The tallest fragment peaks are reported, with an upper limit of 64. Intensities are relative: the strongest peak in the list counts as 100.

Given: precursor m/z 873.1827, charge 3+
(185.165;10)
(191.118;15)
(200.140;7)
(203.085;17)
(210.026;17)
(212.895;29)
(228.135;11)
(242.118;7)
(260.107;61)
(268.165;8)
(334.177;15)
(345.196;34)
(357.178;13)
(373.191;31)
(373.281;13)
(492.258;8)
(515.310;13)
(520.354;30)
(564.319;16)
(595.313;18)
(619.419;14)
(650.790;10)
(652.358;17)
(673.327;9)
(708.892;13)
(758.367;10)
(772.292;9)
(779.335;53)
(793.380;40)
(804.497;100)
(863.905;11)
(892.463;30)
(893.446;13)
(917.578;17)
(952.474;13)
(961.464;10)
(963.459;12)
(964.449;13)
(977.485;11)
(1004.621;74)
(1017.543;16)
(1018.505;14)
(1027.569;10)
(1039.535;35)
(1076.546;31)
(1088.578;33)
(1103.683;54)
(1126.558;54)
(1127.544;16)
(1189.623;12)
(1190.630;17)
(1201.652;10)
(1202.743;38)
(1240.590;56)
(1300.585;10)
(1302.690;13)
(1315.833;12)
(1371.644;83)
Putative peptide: VAYWSVGEALILLVVSIGQVFLLK
Match confidence: firm
Elemental formula: C128H205N27O31
Theoretical neutral mass: 2616.5295 Da
Explained intensity: 34%
Backbone bonds with an ion: 13 of 23
Observed mass: 2616.526 Da
Fragment annotation: 804.497 -> y7; 1004.621 -> y9; 1103.683 -> y10; 1202.743 -> y11; 1076.546 -> b10; 520.354 -> y4; 917.578 -> y8; 1190.630 -> b11 M+1; 334.177 -> b3; 619.419 -> y5; 1302.690 -> b12; 357.178 -> internal VGEA; 373.281 -> y3; 963.459 -> b9; 1189.623 -> b11; 1315.833 -> y12

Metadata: organism=Homo sapiens. Conditions of this sample: material: lung tissue; clinical group: adjacent non-malignant lung tissue; method: nanoLC-MS/MS, Q Exactive Plus, data-dependent, label-free. enzyme=trypsin. Fragmentation: HCD.